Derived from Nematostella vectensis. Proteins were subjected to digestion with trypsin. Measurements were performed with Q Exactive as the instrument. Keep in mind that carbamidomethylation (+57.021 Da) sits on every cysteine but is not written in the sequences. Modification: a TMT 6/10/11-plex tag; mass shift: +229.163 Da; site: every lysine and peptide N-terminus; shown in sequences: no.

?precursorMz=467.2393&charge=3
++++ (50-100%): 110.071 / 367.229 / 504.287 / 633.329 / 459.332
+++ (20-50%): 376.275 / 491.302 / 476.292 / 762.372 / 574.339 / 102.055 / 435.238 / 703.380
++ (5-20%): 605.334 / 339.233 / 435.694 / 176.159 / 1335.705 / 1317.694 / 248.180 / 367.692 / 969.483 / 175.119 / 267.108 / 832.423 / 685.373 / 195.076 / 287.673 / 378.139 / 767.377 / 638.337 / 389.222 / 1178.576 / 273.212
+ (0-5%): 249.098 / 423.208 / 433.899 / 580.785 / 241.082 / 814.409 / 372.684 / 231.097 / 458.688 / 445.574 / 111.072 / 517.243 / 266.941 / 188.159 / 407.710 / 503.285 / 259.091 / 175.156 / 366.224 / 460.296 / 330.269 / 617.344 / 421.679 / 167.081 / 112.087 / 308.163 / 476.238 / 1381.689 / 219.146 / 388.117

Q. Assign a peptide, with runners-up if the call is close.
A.
1. HHEEM[Oxidation]DK (99%)

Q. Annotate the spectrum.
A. 376.275 y1+ +K | 491.302 y2+ +D | 638.337 y3+ +M[Oxidation] | 767.377 y4+ +E | 517.243 y6++ +HE | 367.229 b1+ +H | 504.287 b2+ +H | 633.329 b3+ +E | 762.372 b4+ +E | 574.339 y3-CH4SO+ | 703.380 y4-CH4SO+ | 832.423 y5-CH4SO+ | 969.483 y6-CH4SO+ | 308.163 b3-H2O++ | 372.684 b4-H2O++ | 339.233 a1+ | 476.292 a2+ | 605.334 a3+ | 231.097 int EE-CO | 241.082 int EE-H2O | 249.098 int HE-H2O | 259.091 int EE | 267.108 int HE | 102.055 imm E | 110.071 imm H

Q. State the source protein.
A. EF-hand domain-containing protein (NEMVEDRAFT_v1g98857, A7RZI2), residues 148 to 154.

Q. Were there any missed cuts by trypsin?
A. No.